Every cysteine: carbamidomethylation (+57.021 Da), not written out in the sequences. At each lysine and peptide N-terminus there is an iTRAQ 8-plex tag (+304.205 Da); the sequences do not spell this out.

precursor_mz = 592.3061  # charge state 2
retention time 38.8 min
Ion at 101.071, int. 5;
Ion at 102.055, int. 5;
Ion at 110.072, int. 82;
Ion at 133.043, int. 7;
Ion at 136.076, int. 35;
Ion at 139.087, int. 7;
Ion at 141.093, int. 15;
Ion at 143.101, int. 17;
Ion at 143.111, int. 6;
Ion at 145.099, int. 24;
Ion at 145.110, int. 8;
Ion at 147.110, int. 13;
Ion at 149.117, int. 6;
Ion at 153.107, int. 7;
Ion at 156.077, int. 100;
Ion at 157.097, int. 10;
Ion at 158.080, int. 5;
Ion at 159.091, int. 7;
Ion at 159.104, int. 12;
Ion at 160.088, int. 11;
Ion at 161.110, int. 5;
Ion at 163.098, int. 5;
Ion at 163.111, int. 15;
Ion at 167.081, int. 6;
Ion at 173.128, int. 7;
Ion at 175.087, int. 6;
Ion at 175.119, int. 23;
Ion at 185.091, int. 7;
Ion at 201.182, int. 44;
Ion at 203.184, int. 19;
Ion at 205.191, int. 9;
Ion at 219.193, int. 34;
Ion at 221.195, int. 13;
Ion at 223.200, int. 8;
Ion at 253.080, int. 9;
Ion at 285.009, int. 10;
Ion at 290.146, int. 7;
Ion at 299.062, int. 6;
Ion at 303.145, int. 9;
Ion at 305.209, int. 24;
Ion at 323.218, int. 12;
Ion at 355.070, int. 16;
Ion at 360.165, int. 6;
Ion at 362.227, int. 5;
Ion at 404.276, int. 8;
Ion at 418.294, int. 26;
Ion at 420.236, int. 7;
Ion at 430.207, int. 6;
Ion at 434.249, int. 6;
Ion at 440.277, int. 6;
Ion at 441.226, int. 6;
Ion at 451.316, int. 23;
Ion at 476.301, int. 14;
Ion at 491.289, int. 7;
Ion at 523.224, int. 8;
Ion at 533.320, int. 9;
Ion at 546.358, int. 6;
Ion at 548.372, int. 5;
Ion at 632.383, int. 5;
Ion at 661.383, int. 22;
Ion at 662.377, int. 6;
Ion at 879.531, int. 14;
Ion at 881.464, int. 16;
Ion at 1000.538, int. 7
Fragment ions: [(156.077, "y1"), (303.145, "y2"), (360.165, "y3"), (523.224, "y4"), (418.294, "b1"), (546.358, "b2"), (661.383, "b3"), (881.464, "b5"), (101.071, "Imm-Q"), (110.072, "Imm-H"), (136.076, "Imm-Y")]
Hits:
1) LQDYGFH 0.98
Modifications: only the fixed ones; Chemical formula: C48[13C]7H78N13[15N]O15; Calculated monoisotopic mass: 1182.5976 Da; Precursor error: +0.0 ppm; Protein: Glycine cleavage system P protein (C7M84_016558, A0A3R7MMD6); Location: 956-962; Species: Penaeus vannamei; Neutral mass: 1182.598 Da; Peptide ends: one end was not made by the enzyme

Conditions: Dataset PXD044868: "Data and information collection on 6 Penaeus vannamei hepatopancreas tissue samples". The sample was taken from Penaeus vannamei. Experimental condition: material: hepatopancreas; treatment: white spot syndrome virus infection; time: 12 h post infection. Protein cleavage by trypsin. Acquired on Q Exactive HF.